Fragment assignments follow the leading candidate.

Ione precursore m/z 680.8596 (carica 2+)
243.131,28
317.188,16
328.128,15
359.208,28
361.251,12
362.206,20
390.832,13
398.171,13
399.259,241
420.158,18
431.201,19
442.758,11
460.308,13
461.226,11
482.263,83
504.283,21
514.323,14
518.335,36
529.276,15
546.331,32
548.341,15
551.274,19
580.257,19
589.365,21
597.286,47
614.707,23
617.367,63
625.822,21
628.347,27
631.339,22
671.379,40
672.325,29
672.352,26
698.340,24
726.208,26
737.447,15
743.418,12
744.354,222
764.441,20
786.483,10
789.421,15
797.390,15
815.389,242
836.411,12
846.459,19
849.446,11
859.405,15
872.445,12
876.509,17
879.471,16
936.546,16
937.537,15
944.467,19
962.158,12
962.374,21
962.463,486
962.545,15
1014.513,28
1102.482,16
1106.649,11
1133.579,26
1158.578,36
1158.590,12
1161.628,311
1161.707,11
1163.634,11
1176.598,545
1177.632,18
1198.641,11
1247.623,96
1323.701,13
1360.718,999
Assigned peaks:
y(4): 482.263
y(5) +D: 597.286
y(6) +F: 744.354
y(7) +A: 815.389
y(8) +F: 962.463
y(9) +K[hydroxyisobutyryl]: 1176.598
y(10) +A: 1247.623
b(3) +IAK[hydroxyisobutyryl]: 399.259
b(4) +F: 546.331
b(5) +A: 617.367
b(6) +F: 764.441
b(7) +D: 879.471
y(5)-NH3: 580.257
y(7)-H2O: 797.390
y(8)-H2O: 944.467
y(9)-H2O: 1158.578
a(4): 518.335
parent-NH3 2+: 672.352
parent: 1360.718
internal-K[hydroxyisobutyryl]F: 362.206
internal-AK[hydroxyisobutyryl]FA: 504.283
Peptide matches:
  IAK[hydroxyisobutyryl]FAFDYATK	90%
PTMs: hydroxyisobutyrylation on K3; Molecular formula: C66H97N13O18; Calculated mass: 1359.7075 Da; Intensity explained: 74%; Protein: Isocitrate dehydrogenase [NAD] subunit, mitochondrial (Idh3b, Q91VA7); Neutral mass: 1359.705 Da

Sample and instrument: The sample originates from Mus musculus. Sample conditions: material: kidney. Enzyme: trypsin. MS used: timsTOF Pro. Fragments with a clear isotope pattern were recalculated as singly charged ions.